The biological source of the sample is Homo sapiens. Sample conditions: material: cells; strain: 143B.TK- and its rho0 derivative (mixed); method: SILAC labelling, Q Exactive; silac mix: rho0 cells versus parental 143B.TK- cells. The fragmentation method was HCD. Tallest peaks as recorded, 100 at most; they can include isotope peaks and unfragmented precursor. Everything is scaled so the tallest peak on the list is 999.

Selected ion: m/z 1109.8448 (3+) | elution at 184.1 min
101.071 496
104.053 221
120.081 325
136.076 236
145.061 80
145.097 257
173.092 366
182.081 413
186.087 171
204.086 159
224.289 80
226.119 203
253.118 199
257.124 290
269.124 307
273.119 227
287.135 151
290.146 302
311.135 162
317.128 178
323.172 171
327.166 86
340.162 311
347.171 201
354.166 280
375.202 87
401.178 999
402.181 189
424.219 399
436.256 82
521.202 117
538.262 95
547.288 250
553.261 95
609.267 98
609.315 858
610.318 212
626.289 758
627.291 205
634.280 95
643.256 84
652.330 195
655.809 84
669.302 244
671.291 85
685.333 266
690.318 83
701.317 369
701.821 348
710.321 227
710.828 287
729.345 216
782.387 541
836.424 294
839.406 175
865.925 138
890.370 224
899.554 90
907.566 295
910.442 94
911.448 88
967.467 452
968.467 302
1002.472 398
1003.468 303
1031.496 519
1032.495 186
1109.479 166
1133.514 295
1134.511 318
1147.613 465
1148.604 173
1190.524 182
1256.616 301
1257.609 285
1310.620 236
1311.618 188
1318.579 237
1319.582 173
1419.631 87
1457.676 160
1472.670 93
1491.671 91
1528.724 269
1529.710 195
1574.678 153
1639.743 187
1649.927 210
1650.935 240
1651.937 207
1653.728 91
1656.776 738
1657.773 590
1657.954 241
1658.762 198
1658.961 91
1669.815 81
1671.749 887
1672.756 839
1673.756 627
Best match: SGQQPQPLMSQQFAQPPGATNMIGYMGQTAY, confident
Calculated mass: 3326.5159 Da
Mass error: -1.0 ppm
Intensity explained: 49%
Species: Homo sapiens
Residues the ladder does not order: S1-G2, P5-Q6, P7-L8, S10-Q12, P16-I23, G24-Q28
Annotation: imm Q = 101.071, imm M = 104.053, imm F = 120.081, imm Y = 136.076, b2+ = 145.061, y1+ = 182.081, int. PGA = 226.119, y2+ = 253.118, int. ATN-H2O = 269.124, b3+ = 273.119, int. ATN = 287.135, int. MGQ = 317.128, int. PQP = 323.172, int. PGAT = 327.166, int. QFA = 347.171, y3+ = 354.166, b4+ = 401.178, b4+ iso1 = 402.181, int. PPGAT = 424.219, int. PQPL = 436.256, int. PPGATN = 538.262, b6-NH3+ = 609.267, b6+ = 626.289, b6+ iso1 = 627.291, int. PLMSQQ = 685.333, b8+ = 836.424, y8+ = 890.370, b9+ = 967.467, b9+ iso1 = 968.467, b12+ = 1310.620, b12+ iso1 = 1311.618, b13+ = 1457.676, b14+ = 1528.724, b15-NH3+ = 1639.743, y16-H2O+ = 1653.728, b15+ = 1656.776, b15+ iso1 = 1657.773, y16+ = 1671.749, y16+ iso1 = 1672.756, y16+ iso2 = 1673.756